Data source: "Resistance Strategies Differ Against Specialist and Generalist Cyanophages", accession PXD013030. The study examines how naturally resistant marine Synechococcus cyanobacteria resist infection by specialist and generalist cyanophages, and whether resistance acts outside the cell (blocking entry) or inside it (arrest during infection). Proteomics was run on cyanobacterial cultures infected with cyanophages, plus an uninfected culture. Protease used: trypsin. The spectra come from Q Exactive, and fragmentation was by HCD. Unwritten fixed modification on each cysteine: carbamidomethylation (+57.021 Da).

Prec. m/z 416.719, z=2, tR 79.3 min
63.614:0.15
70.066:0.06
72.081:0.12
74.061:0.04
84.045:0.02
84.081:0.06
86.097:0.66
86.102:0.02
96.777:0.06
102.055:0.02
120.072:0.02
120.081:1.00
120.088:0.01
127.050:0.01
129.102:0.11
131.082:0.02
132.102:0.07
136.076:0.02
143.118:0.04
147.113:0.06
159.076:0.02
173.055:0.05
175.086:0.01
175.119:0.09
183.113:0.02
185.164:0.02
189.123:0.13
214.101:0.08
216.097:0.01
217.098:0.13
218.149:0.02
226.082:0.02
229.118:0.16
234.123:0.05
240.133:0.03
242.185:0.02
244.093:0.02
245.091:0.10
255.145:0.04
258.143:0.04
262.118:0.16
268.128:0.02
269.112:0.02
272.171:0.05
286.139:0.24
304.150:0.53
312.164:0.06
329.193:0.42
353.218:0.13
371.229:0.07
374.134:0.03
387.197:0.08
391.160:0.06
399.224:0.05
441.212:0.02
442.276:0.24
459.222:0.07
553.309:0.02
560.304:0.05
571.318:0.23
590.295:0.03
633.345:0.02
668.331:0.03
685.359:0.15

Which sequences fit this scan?
FNELGPR
Conf.: 99%
Alternative assignments: nothing close

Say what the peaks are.
- y1, 175.119
- y2, 272.171
- y3, 329.193
- y4, 442.276
- y5, 571.318
- y6, 685.359
- b2, 262.118
- b3, 391.160
- y2-NH3, 255.145
- y3-NH3, 312.164
- y5-H2O, 553.309
- y6-NH3, 668.331
- b2-NH3, 245.091
- b3-NH3, 374.134
- a2, 234.123
- internal NE-CO, 216.097
- internal NE-H2O, 226.082
- internal NE, 244.093
- immonium P, 70.066
- immonium E-H2O, 84.045
- immonium L/I, 86.097
- immonium E, 102.055
- immonium F, 120.081

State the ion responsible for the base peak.
What appears at m/z 120.081 is immonium F, namely the immonium ion of phenylalanine.

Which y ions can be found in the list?
y1, y2, y3, y4, y5 and y6.

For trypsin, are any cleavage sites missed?
Missed sites: 0.

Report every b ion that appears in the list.
b2 and b3.